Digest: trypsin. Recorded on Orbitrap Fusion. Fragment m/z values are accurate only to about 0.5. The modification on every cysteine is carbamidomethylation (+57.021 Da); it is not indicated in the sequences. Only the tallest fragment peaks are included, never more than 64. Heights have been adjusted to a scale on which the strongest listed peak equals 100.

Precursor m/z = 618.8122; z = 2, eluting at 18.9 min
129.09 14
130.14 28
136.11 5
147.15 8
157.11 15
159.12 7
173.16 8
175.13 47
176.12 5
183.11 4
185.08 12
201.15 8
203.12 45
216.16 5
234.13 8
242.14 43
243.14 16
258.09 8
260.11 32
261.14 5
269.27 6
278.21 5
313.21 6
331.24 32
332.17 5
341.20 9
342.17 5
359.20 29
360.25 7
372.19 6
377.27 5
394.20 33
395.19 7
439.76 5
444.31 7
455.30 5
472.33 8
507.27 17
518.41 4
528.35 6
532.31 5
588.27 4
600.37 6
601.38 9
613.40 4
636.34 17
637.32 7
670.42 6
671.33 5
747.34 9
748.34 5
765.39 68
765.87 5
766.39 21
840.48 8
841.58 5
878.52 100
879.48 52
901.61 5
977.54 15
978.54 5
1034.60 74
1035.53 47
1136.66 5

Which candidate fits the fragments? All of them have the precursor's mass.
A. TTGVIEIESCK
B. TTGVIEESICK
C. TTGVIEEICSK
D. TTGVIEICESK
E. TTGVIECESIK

Answer C: TTGVIEEICSK. Matches (b and y ions) = 13 for A, 13 for B, 15 for C, 13 for D and 12 for E.

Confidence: near certain, 99%
Fragment ions:
y1-H2O: 129.09
y1-NH3: 130.14
y1: 147.15
a2: 175.13
b2-H2O: 185.08
b2: 203.12
y2-H2O: 216.16
y2: 234.13
b3-H2O: 242.14
b3: 260.11
a4: 331.24
b4-H2O: 341.20
b4: 359.20
b4 13C: 360.25
y3-NH3: 377.27
y3: 394.20
y3 13C: 395.19
y7^2: 439.76
a5: 444.31
b5-NH3: 455.30
b5: 472.33
y4: 507.27
b6: 601.38
y5: 636.34
y5 13C: 637.32
y6-H2O: 747.34
y6: 765.39
y7: 878.52
y7 13C: 879.48
y8: 977.54
y8 13C: 978.54
y9: 1034.60
y9 13C: 1035.53